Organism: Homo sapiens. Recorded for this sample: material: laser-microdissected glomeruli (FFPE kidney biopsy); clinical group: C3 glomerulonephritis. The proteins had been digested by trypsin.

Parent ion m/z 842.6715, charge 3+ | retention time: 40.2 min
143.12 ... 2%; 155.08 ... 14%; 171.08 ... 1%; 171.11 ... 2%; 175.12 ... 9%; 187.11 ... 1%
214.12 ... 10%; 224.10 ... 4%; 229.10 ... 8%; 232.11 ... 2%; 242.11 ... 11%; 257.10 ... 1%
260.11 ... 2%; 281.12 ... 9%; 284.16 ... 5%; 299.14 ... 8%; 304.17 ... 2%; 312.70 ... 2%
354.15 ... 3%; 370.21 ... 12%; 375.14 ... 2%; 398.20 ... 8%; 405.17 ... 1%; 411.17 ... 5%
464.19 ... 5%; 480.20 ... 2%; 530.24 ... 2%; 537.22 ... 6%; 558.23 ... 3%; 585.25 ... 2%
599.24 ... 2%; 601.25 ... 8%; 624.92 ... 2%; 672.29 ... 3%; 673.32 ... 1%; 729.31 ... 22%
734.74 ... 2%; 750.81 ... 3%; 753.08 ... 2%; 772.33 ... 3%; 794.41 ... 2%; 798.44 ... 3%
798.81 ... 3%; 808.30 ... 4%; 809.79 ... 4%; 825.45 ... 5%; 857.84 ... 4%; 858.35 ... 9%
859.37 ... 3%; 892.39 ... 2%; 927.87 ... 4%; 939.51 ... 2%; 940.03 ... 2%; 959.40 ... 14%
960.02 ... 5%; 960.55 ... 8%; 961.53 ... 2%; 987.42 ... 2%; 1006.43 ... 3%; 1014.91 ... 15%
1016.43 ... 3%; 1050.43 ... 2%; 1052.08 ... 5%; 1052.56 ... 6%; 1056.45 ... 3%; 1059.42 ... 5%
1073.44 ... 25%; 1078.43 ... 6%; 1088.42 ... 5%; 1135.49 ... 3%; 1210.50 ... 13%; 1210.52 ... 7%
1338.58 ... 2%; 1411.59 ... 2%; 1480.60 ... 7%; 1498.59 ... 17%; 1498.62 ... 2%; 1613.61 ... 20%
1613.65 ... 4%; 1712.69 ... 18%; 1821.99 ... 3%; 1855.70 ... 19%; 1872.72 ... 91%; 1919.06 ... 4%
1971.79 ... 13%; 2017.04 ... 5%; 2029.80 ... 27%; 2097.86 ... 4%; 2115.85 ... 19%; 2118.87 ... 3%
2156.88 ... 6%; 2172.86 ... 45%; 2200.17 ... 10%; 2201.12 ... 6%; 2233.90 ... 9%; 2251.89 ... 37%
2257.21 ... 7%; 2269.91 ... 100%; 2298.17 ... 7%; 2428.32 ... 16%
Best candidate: C[Pyro-carbamidomethyl]LPGSGVC[Carbamidomethyl]VDC[Carbamidomethyl]QHNTEGAHC[Carbamidomethyl]ER
Assignment confidence: likely
Observed mass: 2524.993 Da
Labelled peaks: 155.08 [int(PG)], 175.12 [y1], 224.10 [int(PGS-H2O)], 229.10 [a2], 232.11 [int(VC[Carbamidomethyl]-CO)], 242.11 [int(PGS)], 257.10 [b2], 260.11 [int(VC[Carbamidomethyl])], 299.14 [int(PGSG)], 304.17 [y2], 354.15 [b3], 375.14 [int(C[Carbamidomethyl]VD)], 398.20 [int(PGSGV)], 411.17 [b4], 464.19 [y3], 480.20 [y8^2+], 537.22 [y9^2+], 558.23 [int(PGSGVC[Carbamidomethyl])], 601.25 [y4], 672.29 [y5], 729.31 [y6], 798.81 [y13-NH3^2+], 858.35 [y7], 927.87 [b17^2+], 959.40 [y8], 1014.91 [y17^2+], 1073.44 [y9], 1078.43 [y19-NH3^2+], 1210.50 [y10], 1338.58 [y11], 1480.60 [y12-H2O], 1498.59 [y12], 1613.61 [y13], 1712.69 [y14], 1855.70 [y15-NH3], 1872.72 [y15], 1971.79 [y16], 2097.86 [y18-H2O], 2115.85 [y18], 2172.86 [y19], 2251.89 [y20-H2O], 2269.91 [y20]